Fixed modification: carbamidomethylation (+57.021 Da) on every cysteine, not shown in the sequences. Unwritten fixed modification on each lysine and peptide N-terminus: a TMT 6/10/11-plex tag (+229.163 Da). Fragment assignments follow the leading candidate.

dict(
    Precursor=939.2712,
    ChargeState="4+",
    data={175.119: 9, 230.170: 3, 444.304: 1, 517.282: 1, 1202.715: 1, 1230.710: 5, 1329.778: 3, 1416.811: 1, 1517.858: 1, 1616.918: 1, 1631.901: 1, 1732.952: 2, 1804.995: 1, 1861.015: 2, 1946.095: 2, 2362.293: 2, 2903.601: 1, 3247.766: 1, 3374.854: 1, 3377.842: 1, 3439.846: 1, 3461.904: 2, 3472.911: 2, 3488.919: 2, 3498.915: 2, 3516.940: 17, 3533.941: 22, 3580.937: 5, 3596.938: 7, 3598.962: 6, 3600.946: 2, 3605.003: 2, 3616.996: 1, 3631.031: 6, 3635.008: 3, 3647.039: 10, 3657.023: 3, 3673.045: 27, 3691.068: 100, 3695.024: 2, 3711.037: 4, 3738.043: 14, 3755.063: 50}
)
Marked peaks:
ion	m/z
y1+ +R	175.119
y3+ +LR	444.304
b3+ +SAE	517.282
b7+	1230.710
b8+ +V	1329.778
b9+ +S	1416.811
b10+ +T	1517.858
b11+ +N	1631.901
b12+ +T	1732.952
b21-CH4SO+	2903.601
a7+	1202.715
cleaved tag	230.170
Peptide: SAELNKEVSTNTAM[Oxidation]IQTSKTEITELRR
Match probability: 0.90
Mods: oxidation on M14
Molecular formula: C150[13C]12H280N41[15N]3O54S
Error: +0.2 ppm
Intensity explained: 9%
Bonds covered: 9 of 26
Measured neutral mass: 3753.056 Da
Residues the ladder does not order: S1-E3, L4-E7, A13-E24, L25-R26

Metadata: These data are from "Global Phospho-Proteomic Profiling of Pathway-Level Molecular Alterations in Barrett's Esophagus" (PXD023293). The biological material was derived from Homo sapiens. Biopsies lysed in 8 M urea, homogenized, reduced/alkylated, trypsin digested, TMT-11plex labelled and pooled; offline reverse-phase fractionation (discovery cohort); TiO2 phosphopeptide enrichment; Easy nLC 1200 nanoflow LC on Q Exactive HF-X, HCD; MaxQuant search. Conditions of this sample: material: esophageal biopsy; multiplexed: Barrett's esophagus, paired adjacent normal and non-Barrett's control biopsies. Digestion: trypsin. Note that the instrument was Q Exactive HF-X. Note that fragments of known charge are reported as if singly charged.